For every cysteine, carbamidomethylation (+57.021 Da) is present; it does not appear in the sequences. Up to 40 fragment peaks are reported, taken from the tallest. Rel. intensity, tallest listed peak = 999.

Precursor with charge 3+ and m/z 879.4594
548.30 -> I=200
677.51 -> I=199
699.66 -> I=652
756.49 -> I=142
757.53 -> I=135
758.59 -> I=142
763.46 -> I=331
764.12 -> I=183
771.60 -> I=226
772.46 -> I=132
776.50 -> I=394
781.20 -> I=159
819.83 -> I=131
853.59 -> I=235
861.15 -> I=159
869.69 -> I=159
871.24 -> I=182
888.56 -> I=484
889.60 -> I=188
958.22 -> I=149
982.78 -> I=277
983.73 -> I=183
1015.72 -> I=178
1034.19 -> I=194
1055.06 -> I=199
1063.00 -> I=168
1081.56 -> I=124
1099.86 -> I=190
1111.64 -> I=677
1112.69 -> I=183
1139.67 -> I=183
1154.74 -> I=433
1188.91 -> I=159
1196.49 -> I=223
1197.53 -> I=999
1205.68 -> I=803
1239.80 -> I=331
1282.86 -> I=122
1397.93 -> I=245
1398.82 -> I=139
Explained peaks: 771.60: y8, 1015.72: y10 +ML, 1397.93: y14, 699.66: y14^2, 763.46: y15^2 +K, 1154.74: y22^2, 1239.80: b11, 1034.19: b19^2, 1063.00: b20^2 +G, 1139.67: b22^2 +PG, 1197.53: b23^2 +D, 853.59: b8-NH3, 772.46: y8 M+1, 1398.82: y14 M+1
Peptide: NITAEEVLQLKPDGIMLSNGPGDPK
How sure: 0.90
PTMs: none
Chemical formula: C114H190N30O39S
Calculated mass: 2635.3527 Da
Precursor mass error: +1.4 ppm
Share of listed intensity explained: 42%
Bonds covered: 9 of 24
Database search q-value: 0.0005
Precursor neutral mass: 2635.356 Da
Order not shown by the fragments: N1-T3, A4-L10, P12-I15, M16-L17, S18-N19, P21-G22, P24-K25

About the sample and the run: Sample source (organism): Bacillus subtilis subsp. subtilis str. 168. Experimental condition: strain: 168 trp+; material: cells; extract: trypsin digest; method: LTQ Orbitrap Elite, CID. The protein sample was treated with trypsin for digestion. Fragmented by CID. Fragment m/z values are accurate only to about 0.5.